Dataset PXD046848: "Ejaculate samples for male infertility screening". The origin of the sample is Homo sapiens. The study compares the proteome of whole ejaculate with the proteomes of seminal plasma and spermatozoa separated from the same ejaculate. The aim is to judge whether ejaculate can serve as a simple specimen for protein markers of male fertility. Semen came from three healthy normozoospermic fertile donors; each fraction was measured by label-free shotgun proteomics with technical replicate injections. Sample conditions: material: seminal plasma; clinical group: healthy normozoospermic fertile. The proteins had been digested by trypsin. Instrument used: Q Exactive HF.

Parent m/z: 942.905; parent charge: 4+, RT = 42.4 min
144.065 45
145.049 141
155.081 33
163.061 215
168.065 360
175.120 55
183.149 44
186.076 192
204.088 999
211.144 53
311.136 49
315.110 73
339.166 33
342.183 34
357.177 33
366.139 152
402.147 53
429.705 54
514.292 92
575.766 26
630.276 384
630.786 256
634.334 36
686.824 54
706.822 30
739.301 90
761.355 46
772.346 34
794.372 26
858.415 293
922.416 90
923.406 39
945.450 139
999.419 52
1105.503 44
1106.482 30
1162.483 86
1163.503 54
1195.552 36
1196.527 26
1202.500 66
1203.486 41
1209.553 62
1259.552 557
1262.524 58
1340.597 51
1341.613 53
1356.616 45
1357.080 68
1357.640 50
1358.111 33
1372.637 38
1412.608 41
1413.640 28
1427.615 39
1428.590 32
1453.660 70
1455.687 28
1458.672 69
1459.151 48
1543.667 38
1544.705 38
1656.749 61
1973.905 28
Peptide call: unassigned